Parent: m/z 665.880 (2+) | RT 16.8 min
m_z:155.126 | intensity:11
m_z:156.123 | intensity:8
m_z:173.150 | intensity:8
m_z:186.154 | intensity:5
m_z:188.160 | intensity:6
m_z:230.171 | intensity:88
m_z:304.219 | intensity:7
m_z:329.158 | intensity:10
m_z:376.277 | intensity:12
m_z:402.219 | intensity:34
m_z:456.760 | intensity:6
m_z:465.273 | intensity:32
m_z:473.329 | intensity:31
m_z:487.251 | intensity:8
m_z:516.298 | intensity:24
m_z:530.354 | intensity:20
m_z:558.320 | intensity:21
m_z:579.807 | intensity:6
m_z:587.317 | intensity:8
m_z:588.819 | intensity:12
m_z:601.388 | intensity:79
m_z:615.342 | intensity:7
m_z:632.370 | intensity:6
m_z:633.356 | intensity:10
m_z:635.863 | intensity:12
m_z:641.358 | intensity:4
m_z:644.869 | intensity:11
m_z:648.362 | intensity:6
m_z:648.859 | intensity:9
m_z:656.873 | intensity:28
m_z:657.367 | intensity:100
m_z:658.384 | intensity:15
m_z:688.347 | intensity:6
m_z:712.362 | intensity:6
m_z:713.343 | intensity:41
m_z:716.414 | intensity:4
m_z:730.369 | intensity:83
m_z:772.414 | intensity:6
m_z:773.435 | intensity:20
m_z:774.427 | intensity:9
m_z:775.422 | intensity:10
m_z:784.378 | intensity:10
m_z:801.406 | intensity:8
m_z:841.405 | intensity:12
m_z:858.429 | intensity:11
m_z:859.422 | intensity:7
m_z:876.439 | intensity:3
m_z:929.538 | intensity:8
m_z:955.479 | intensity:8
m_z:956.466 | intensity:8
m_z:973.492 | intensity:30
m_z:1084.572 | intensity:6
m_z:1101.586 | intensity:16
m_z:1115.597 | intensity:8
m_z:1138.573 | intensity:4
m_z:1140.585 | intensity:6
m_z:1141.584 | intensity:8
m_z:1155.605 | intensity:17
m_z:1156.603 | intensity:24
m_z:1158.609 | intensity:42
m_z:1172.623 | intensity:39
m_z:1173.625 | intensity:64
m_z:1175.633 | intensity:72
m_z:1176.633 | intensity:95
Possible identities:
#1 (+229.16)-GDRGDAGPK(+229.16)	0.99
Modified residues: a TMT 6/10/11-plex tag on the N-terminus and a TMT 6/10/11-plex tag on K9 | Elemental formula: C50[13C]8H97N15[15N]2O18 | Calculated monoisotopic mass: 1329.7407 Da | Matched intensity: 51% | Bonds covered: 7 of 8 | Source protein: Collagen alpha-1(I) chain (Col1a1, P11087) | Protein positions: 732-740 | Organism: Mus musculus | Measured neutral mass: 1329.745 Da
Marked peaks:
tag ion 230.171
internal-DRG 329.158
y1 376.277
b2 402.219
y7-17(2+) 456.760
y7(2+) 465.273
y2 473.329
y3 530.354
b3 558.320
y4 601.388
b4 615.342
parent-18(2+) 656.873
parent-17(2+) 657.367
b5-18 712.362
b5-17 713.343
y5 716.414
b5 730.369
y6 773.435
b6-17 784.378
b6 801.406
b7-17 841.405
b7 858.429
y7 929.538
b8 955.479

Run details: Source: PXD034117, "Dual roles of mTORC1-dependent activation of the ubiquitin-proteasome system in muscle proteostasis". The sample comes from Mus musculus. Sample conditions: material: skeletal muscle. The protease here was trypsin. MS instrument: Q Exactive HF.